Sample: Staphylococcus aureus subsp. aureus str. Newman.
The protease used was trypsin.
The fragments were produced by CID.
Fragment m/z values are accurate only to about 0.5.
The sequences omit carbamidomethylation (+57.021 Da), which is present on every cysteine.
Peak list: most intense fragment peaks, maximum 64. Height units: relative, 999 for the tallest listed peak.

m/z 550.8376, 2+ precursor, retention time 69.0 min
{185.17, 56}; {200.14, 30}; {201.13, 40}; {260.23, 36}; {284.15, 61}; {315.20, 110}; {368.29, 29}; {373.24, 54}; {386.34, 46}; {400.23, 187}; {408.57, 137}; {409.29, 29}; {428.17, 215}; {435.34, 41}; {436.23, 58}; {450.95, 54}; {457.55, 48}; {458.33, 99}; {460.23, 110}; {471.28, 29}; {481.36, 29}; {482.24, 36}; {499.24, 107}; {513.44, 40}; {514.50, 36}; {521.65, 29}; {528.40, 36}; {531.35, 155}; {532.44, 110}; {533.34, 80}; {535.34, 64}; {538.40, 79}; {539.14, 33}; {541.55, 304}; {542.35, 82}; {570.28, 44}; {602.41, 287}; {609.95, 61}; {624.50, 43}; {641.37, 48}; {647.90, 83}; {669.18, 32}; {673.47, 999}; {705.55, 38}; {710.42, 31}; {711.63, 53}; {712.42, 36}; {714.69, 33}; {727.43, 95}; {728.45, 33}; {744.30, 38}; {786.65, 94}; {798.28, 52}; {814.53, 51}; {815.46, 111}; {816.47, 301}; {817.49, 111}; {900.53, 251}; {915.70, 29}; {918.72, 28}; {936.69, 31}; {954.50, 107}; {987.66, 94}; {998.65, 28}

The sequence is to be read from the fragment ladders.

The precursor at m/z 550.8376 with charge 2+ has a neutral mass of 1099.661 Da.

Reading the y ions from the C-terminus, with water plus a proton (19.018) as the start:
y2 260.23: +241.21 = a gap, perhaps K/Q + L/I
y3 373.24: +113.01 = L/I
y4 460.23: +86.99 = S
y5 531.35: +71.12 = A
y6 602.41: +71.06 = A
y7 673.47: +71.06 = A
y8 786.65: +113.18 = L/I
y9 900.53: +113.88 = N
y10 987.66: +87.13 = S
Last y ion to whole peptide (MH+): 113.01 = L/I

The b ladder begins at 1.007 (a proton) and is read from the N-terminus:
b2 201.13: +200.12 = a gap, perhaps A + E, or L/I + S, or T + V
b3 315.20: +114.07 = N
b4 428.17: +112.97 = L/I
b5 499.24: +71.07 = A
b6 570.28: +71.04 = A
b7 641.37: +71.09 = A
b? 954.50: +313.13 = a stretch that the mass alone does not identify
Going from the last b ion to the whole peptide (MH+ minus water): 128.16 = K/Q

From b 954.50, y 260.23 and the neutral mass: 113.05 = L/I

Result: ISNIAAASLIK, 1099.660 Da (calculated). Caveat: nothing in these steps tells L from I or K from Q.

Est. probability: 99%
Peak assignments: {"260.23": "y2", "373.24": "y3", "460.23": "y4", "531.35": "y5", "602.41": "y6", "673.47": "y7", "786.65": "y8", "900.53": "y9", "987.66": "y10", "201.13": "b2", "315.20": "b3", "428.17": "b4", "499.24": "b5", "570.28": "b6", "641.37": "b7", "954.50": "b10", "481.36": "b5-H2O", "482.24": "b5-NH3", "710.42": "b8-H2O", "400.23": "a4", "471.28": "a5", "541.55": "parent-H2O^2"}